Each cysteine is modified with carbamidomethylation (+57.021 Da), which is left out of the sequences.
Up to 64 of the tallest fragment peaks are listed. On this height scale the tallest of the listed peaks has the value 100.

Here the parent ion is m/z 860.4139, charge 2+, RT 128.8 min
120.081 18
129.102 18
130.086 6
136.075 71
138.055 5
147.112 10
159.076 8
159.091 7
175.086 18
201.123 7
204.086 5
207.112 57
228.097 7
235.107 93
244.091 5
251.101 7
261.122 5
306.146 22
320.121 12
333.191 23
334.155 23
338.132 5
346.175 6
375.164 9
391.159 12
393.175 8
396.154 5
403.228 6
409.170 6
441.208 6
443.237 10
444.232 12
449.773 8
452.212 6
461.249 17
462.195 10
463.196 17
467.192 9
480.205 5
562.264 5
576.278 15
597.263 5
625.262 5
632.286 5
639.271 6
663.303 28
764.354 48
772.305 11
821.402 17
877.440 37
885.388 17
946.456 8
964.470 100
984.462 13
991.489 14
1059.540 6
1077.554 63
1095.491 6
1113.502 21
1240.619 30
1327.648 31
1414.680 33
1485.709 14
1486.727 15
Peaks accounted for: [(147.112, "y1 +K"), (333.191, "y2 +W"), (461.249, "y3 +Q"), (576.278, "y4 +D"), (663.303, "y5 +S"), (764.354, "y6 +T"), (877.440, "y7 +L"), (964.470, "y8 +S"), (1077.554, "y9 +L"), (1240.619, "y10 +Y"), (1327.648, "y11 +S"), (1414.680, "y12 +S"), (1485.709, "y13 +A"), (235.107, "b2 +YA"), (306.146, "b3 +A"), (393.175, "b4 +S"), (480.205, "b5 +S"), (129.102, "y1-H2O"), (130.086, "y1-NH3"), (443.237, "y3-H2O"), (946.456, "y8-H2O"), (1059.540, "y9-H2O"), (375.164, "b4-H2O"), (462.195, "b5-H2O"), (625.262, "b6-H2O"), (207.112, "a2"), (452.212, "a5"), (159.076, "int. AS"), (201.123, "int. LS"), (244.091, "int. DQ"), (251.101, "int. SY"), (320.121, "int. SSY-H2O"), (338.132, "int. SSY"), (409.170, "int. ASSY"), (136.075, "immonium Y"), (159.091, "immonium W")]
Hits:
* YAASSYLSLTSDQWK	0.99
Chemical formula: C78H114N18O26; Explained intensity: 74%; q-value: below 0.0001; Neutral mass: 1718.813 Da

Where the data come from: Organisms in this study: Macaca mulatta and Rattus norvegicus. Heat-stable (boiled, high salt, beta-mercaptoethanol) brain lysate; DTT or TCEP reduction, iodoacetamide alkylation, trypsin digestion, C18 desalting; total or TiO2-enriched phosphopeptides; nanoAcquity C18 140 min gradient, Q Exactive Plus, top-20 DDA HCD. Experimental condition: material: dorsolateral prefrontal cortex; time: 19.5 years of age; age group: aged, low tau phosphorylation; extract: heat-stable fraction, total lysate (unenriched). Cleaved with trypsin.